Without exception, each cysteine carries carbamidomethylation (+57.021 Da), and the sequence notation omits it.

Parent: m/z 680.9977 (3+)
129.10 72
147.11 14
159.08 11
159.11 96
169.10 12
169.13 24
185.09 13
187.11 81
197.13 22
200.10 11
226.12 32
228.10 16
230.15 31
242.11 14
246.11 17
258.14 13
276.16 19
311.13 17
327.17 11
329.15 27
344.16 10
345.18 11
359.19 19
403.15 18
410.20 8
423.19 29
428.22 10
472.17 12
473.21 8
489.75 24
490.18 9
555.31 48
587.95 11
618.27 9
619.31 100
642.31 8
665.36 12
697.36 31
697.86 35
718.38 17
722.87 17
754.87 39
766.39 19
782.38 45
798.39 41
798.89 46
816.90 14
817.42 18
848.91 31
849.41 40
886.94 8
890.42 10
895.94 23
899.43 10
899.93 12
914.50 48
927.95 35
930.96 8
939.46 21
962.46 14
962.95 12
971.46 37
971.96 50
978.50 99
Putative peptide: VSGTTSN(deam)GETKPVYPVM(ox)EK
Est. probability: 98%
Modifications: deamidation on N7 and oxidation on M17
Elemental formula: C87H141N21O33S
Calculated mass: 2039.9721 Da
Bonds covered: 13 of 18
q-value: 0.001
Species: Homo sapiens
Precursor neutral mass: 2039.971 Da
Order taken from the database: G8-K11, P12-V13, P15-V16
Assigned peaks:
y1-H2O: 129.10
y1: 147.11
int. GT: 159.08
a2: 159.11
b2-H2O: 169.10
int. PV-CO: 169.13
b2: 187.11
int. PV: 197.13
b3-H2O: 226.12
int. SGT-H2O: 228.10
int. TK: 230.15
int. SGT: 246.11
y2-H2O: 258.14
y2: 276.16
b4-H2O: 327.17
int. PVM(ox): 344.16
b4: 345.18
y3-CH4SO: 359.19
int. N(deam)GET: 403.15
y3: 423.19
b5-H2O: 428.22
int. PVM(ox)E: 473.21
y8²⁺: 489.75
y5-CH4SO: 555.31
y5: 619.31
y12-CH4SO²⁺: 665.36
y12²⁺: 697.36
y12²⁺ M+1: 697.86
y6-CH4SO: 718.38
y13-CH4SO²⁺: 722.87
y13²⁺: 754.87
y14-CH4SO²⁺: 766.39
y6: 782.38
y14²⁺: 798.39
y14²⁺ M+1: 798.89
y15²⁺: 848.91
y15²⁺ M+1: 849.41
y16-H2O²⁺: 890.42
y17-CH4SO²⁺: 895.94
y16²⁺: 899.43
y16²⁺ M+1: 899.93
y8-CH4SO: 914.50
y17²⁺: 927.95
y18-CH4SO²⁺: 939.46
y18-H2O²⁺: 962.46
y18-NH3²⁺: 962.95
y18²⁺: 971.46
y18²⁺ M+1: 971.96
y8: 978.50

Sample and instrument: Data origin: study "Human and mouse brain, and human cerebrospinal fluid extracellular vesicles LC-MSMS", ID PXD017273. Species listed for the study: Homo sapiens and Mus musculus. Experimental condition: material: cerebrospinal fluid extracellular vesicles; extract: phosphatidylserine affinity capture (MagCapture), in-gel digestion. Enzyme used for proteolysis: trypsin. Setup: Q Exactive HF, HCD.